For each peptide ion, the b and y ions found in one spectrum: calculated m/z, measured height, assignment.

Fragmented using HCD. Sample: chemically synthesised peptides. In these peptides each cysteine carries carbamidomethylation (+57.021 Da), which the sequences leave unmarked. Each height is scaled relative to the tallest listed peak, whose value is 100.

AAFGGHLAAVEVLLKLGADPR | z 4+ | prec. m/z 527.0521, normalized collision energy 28
MZ=143.081|INT=17 [b2]
MZ=175.119|INT=2 [y1]
MZ=272.172|INT=100 [y2]
MZ=328.206|INT=2 [y9+++]
MZ=378.722|INT=3 [y7++]
MZ=435.264|INT=2 [y8++]
MZ=491.806|INT=5 [y9++]
MZ=512.764|INT=3 [b11++]
MZ=515.257|INT=10 [y5]
MZ=541.340|INT=7 [y10++]
MZ=562.298|INT=1 [b12++]
MZ=568.005|INT=2 [y16+++]
MZ=605.861|INT=5 [y11++]
MZ=606.019|INT=16 [y18+++]
MZ=628.341|INT=11 [y6]
MZ=654.336|INT=6 [b7]
MZ=655.042|INT=49 [y19+++]
MZ=678.721|INT=8 [y20+++]
MZ=690.914|INT=4 [y13++]
MZ=726.433|INT=6 [y14++]
MZ=756.436|INT=3 [y7]
MZ=782.975|INT=6 [y15++]
MZ=796.410|INT=6 [b9]
MZ=869.520|INT=2 [y8]
MZ=895.478|INT=3 [b10]
MZ=1024.521|INT=5 [b11]
MZ=1123.589|INT=2 [b12]

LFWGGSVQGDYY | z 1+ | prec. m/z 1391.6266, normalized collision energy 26
MZ=447.239|INT=5 [b3]
MZ=504.261|INT=15 [b4]
MZ=517.193|INT=7 [y4]
MZ=561.282|INT=18 [b5]
MZ=645.251|INT=75 [y5]
MZ=648.314|INT=26 [b6]
MZ=744.320|INT=25 [y6]
MZ=747.382|INT=44 [b7]
MZ=831.352|INT=13 [y7]
MZ=875.441|INT=64 [b8]
MZ=888.373|INT=13 [y8]
MZ=932.462|INT=22 [b9]
MZ=945.395|INT=44 [y9]
MZ=1047.489|INT=63 [b10]
MZ=1131.474|INT=100 [y10]
MZ=1210.553|INT=44 [b11]

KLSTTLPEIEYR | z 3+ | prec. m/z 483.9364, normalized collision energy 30
MZ=175.119|INT=6 [y1]
MZ=242.186|INT=2 [b2]
MZ=290.658|INT=3 [y4++]
MZ=329.218|INT=1 [b3]
MZ=338.182|INT=28 [y2]
MZ=371.229|INT=1 [b7++]
MZ=403.706|INT=100 [y6++]
MZ=430.266|INT=3 [b4]
MZ=460.248|INT=1 [y7++]
MZ=467.225|INT=26 [y3]
MZ=531.314|INT=28 [b5]
MZ=580.309|INT=59 [y4]
MZ=644.398|INT=38 [b6]
MZ=709.352|INT=47 [y5]
MZ=806.404|INT=84 [y6]
MZ=870.493|INT=9 [b8]

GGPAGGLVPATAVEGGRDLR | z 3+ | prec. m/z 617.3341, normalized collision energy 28
MZ=115.050|INT=1 [b2]
MZ=175.119|INT=1 [y1]
MZ=212.103|INT=17 [b3]
MZ=283.140|INT=10 [b4]
MZ=288.203|INT=26 [y2]
MZ=337.191|INT=1 [y6++]
MZ=340.162|INT=8 [b5]
MZ=397.183|INT=4 [b6]
MZ=510.267|INT=4 [b7]
MZ=537.289|INT=1 [y10++]
MZ=572.807|INT=1 [y11++]
MZ=609.336|INT=4 [b8]
MZ=621.333|INT=34 [y12++]
MZ=670.868|INT=24 [y13++]
MZ=673.374|INT=1 [y6]
MZ=727.410|INT=13 [y14++]
MZ=755.920|INT=37 [y15++]
MZ=784.431|INT=100 [y16++]
MZ=802.417|INT=1 [y7]
MZ=819.950|INT=24 [y17++]
MZ=868.476|INT=1 [y18++]
MZ=1241.660|INT=1 [y12]

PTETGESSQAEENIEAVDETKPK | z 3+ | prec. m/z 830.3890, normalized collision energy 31
MZ=147.113|INT=20 [y1]
MZ=199.108|INT=31 [b2]
MZ=244.166|INT=56 [y2]
MZ=328.150|INT=17 [b3]
MZ=372.261|INT=8 [y3]
MZ=429.198|INT=17 [b4]
MZ=473.308|INT=15 [y4]
MZ=486.219|INT=9 [b5]
MZ=508.767|INT=12 [y9++]
MZ=602.351|INT=21 [y5]
MZ=615.262|INT=46 [b6]
MZ=702.294|INT=13 [b7]
MZ=717.378|INT=58 [y6]
MZ=789.326|INT=9 [b8]
MZ=816.446|INT=43 [y7]
MZ=887.483|INT=63 [y8]
MZ=917.385|INT=19 [b9]
MZ=937.953|INT=10 [y17++]
MZ=988.422|INT=26 [b10]
MZ=1016.526|INT=100 [y9]
MZ=1030.985|INT=11 [y19++]
MZ=1081.508|INT=13 [y20++]
MZ=1117.464|INT=14 [b11]
MZ=1129.610|INT=20 [y10]
MZ=1243.653|INT=28 [y11]
MZ=1246.507|INT=22 [b12]
MZ=1360.550|INT=14 [b13]
MZ=1372.695|INT=14 [y12]